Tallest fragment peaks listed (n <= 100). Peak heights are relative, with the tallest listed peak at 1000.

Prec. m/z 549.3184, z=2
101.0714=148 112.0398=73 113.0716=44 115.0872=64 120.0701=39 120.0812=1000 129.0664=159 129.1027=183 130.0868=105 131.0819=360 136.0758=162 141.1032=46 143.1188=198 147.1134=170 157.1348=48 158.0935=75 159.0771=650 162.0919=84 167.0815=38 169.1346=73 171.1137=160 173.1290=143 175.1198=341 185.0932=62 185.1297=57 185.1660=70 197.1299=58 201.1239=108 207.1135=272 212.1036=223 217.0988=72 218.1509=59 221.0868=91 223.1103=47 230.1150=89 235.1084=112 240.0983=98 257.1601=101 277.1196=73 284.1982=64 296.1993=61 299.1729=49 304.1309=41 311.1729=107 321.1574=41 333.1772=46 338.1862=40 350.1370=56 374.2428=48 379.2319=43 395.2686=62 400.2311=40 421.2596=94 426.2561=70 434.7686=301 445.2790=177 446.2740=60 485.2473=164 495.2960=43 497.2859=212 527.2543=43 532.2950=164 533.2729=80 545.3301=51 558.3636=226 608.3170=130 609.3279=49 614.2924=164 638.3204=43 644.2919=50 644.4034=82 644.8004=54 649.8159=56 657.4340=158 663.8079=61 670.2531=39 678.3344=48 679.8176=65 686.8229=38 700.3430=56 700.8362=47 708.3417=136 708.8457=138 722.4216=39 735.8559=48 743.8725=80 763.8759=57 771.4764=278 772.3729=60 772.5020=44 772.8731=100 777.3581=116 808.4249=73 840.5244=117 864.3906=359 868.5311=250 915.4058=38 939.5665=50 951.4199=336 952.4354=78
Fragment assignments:
y1 +K: 147.1134
y3 +NL: 374.2428
y4 +A: 445.2790
y5 +L: 558.3636
y6 +V: 657.4340
y7 +N: 771.4764
y8 +P: 868.5311
y8++: 434.7686
y9 +A: 939.5665
b2 +SA: 159.0771
b3 +A: 230.1150
y1-H2O: 129.1027
y1-NH3: 130.0868
y8-NH3++: 426.2561
b3-H2O: 212.1036
a2: 131.0819
internal-VLA: 284.1982
internal-LAN: 299.1729
internal-PNV: 311.1729
internal-PNVLA: 495.2960
Best hit: SAAPNVLANLK, highly likely
Calculated monoisotopic mass: 1096.6241 Da
Precursor mass error: -1.6 ppm
Share of listed intensity explained: 30%
Bonds covered: 8 of 10
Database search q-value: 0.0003
Protein's organism: Saccharomyces cerevisiae
Observed mass: 1096.622 Da
Stretches of unproven order: S1-A2, N9-L10
Looks chimeric with: FSSYEFYR (2+), giving y1 175.1198, b2 235.1084, y2 338.1862, y4 614.2924, y5 777.3581, y6 864.3906, y7 951.4199

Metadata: Origin (species): Saccharomyces cerevisiae. Experimental condition: material: mitochondria; genotype: fmp40 deletion; method: Orbitrap Exploris 480, DDA positive mode. Protease used: trypsin. Peptides were fragmented with HCD.